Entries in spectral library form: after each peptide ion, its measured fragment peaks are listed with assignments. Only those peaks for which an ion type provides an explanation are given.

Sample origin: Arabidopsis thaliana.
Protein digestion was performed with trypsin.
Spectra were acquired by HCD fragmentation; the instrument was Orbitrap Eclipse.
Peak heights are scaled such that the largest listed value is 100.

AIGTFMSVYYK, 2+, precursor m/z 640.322
120.080 (30%) <imm. F>
129.102 (10%) <y1-18>
136.075 (16%) <imm. Y>
147.113 (11%) <y1>
157.133 (100%) <a2>
171.112 (9%) <int IG>
185.128 (26%) <b2>
310.177 (15%) <y2>
473.237 (20%) <y3>
659.344 (12%) <y5>
790.379 (21%) <y6>
937.447 (16%) <y7>
1095.516 (42%) <y9>
How sure: high, 99%

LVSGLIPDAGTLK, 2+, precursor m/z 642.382
129.102 (4%) <y1-18>
185.164 (96%) <a2>
213.159 (32%) <b2>
258.144 (27%) <int SGL>
300.192 (6%) <b3>
343.235 (5%) <y3-18>
357.214 (7%) <b4>
371.228 (15%) <int SGLI>
442.301 (8%) <a5>
470.296 (12%) <b5>
489.301 (17%) <y5>
683.377 (10%) <y7-18>
701.382 (100%) <y7>
814.468 (20%) <y8>
927.558 (8%) <y9>
984.563 (7%) <y10>
1071.600 (55%) <y11>
How sure: high, 99%

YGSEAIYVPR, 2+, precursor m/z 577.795
86.096 (19%) <imm. L/I>
136.075 (96%) <imm. Y>
158.092 (14%) <y1-17>
175.118 (24%) <y1>
193.097 (13%) <a2>
217.080 (14%) <int SE>
221.091 (44%) <b2>
255.146 (16%) <y2-17>
270.106 (12%) <int SEA-18>
272.171 (49%) <y2>
288.118 (17%) <int SEA>
290.113 (12%) <b3-18>
308.123 (18%) <b3>
345.138 (15%) <int GSEA>
371.238 (26%) <y3>
490.193 (11%) <b5-18>
534.301 (100%) <y4>
647.386 (70%) <y5>
718.422 (89%) <y6>
847.459 (34%) <y7>
934.499 (36%) <y8>
991.515 (45%) <y9>
How sure: high, 99%